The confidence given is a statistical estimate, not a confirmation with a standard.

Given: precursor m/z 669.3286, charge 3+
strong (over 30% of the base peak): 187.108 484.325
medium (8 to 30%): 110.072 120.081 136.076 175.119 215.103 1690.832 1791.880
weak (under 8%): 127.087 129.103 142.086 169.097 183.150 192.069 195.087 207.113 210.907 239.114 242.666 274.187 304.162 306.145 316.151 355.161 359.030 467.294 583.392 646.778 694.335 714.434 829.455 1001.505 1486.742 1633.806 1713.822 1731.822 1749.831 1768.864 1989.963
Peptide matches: {"DVTGFVLGGHGDDMVPLVR with a sodium ion in place of a proton (+21.982 Da) (unlocalised)": 0.90}
Source protein: Malate dehydrogenase (mdh, P49814); Position in protein: 171-189; Protein's organism: Bacillus subtilis; Observed mass: 2004.964 Da
Peak labels:
- 110.072: imm H
- 120.081: imm F
- 175.119: y1
- 187.108: a2
- 195.087: internal GH
- 215.103: b2
- 242.666: y4^2+
- 274.187: y2
- 306.145: internal TGF
- 316.151: b3
- 355.161: b4-18
- 467.294: y4-17
- 484.325: y4
- 583.392: y5
- 646.778: b13^2+
- 694.335: y13^2+
- 714.434: y6
- 829.455: y7
- 1486.742: y14
- 1633.806: y15
- 1690.832: y16
- 1791.880: y17

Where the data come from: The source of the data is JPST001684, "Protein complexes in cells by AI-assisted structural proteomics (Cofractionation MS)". Source organism: Bacillus subtilis subsp. subtilis str. 168. Conditions of this sample: strain: 168. Proteolysis was carried out with trypsin. Instrument used: Q Exactive.